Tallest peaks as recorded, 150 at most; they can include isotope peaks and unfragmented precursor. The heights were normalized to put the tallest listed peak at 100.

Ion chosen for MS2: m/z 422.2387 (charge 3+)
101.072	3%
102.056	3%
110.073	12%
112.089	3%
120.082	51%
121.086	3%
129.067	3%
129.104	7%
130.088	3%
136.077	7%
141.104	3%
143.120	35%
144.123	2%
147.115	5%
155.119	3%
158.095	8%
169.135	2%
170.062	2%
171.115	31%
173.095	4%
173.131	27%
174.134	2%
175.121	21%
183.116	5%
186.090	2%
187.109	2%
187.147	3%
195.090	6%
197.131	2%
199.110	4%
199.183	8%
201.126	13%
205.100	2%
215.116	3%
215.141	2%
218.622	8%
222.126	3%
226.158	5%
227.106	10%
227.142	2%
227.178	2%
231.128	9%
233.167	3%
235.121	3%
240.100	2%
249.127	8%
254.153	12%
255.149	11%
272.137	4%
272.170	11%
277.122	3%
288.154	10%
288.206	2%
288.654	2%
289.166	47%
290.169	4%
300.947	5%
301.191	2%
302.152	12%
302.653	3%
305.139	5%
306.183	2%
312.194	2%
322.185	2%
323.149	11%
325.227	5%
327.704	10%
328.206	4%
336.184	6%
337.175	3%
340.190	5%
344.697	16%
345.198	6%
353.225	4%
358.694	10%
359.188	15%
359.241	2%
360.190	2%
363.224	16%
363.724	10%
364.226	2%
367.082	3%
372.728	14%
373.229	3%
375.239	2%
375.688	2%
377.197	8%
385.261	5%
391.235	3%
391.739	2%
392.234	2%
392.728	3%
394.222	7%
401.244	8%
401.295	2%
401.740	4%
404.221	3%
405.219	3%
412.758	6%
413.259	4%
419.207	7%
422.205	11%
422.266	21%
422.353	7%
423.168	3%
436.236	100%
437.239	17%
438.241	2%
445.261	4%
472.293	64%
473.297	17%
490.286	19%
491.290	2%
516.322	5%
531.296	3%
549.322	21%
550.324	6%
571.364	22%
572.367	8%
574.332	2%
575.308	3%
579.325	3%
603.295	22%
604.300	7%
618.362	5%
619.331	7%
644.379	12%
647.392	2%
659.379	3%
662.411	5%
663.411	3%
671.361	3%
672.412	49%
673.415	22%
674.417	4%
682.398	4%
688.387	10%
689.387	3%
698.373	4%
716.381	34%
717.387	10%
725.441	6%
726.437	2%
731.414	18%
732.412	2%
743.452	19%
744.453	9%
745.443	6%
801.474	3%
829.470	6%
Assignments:
y(1) +R 175.121
y(3) +GG 289.166
y(4) +F 436.236
y(4)^2 218.622
y(5) +I 549.322
y(6) +I 662.411
b(3) +[-17.0265]-QKH 377.197
b(5) +PE 603.295
b(5)^2 302.152
b(6) +I 716.381
b(6)^2 358.694
b(7) +I 829.470
y(1)-17 158.095
y(2)-17 215.116
y(3)-17 272.137
y(4)-17 419.207
b(2)-18 222.126
b(3)-18 359.188
b(6)-18 698.373
a(6) 688.387
a(7) 801.474
int. PEI 340.190
imm(Q) 101.072
imm(E) 102.056
imm(H) 110.073
imm(R-17) 112.089
imm(F) 120.082
imm(F) isotope 121.086
y(3) isotope 290.169
b(5)^2 isotope 302.653
b(3)-18 isotope 360.190
y(4) isotope 437.239
y(4) 2nd isotope 438.241
y(5) isotope 550.324
b(5) isotope 604.300
y(6) isotope 663.411
a(6) isotope 689.387
b(6) isotope 717.387
Top hit: [-17.0265]-QKHPEIIFGGR
Conf.: very high, 99%
Calculated mass: 1263.6724 Da | Mass error: +17.3 ppm | Backbone bonds with an ion: 6 of 10 | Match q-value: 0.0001 | Observed mass: 1263.694 Da | Order not shown by the fragments: Q1-H3, P4-E5
Another precursor seems to contribute: VATVSLPR [z=2] - b(2) 171.115, y(3) 385.261, y(4) 472.293, y(5) 571.364, y(6) 672.412, y(7) 743.452

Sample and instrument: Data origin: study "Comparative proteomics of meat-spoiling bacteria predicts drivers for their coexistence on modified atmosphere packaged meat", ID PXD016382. Recorded for this sample: material: bacterial cells; medium: meat simulation medium; time: exponential growth phase. Proteins were cut into peptides with trypsin. Acquisition details: instrument Q Exactive HF-X, fragmentation HCD.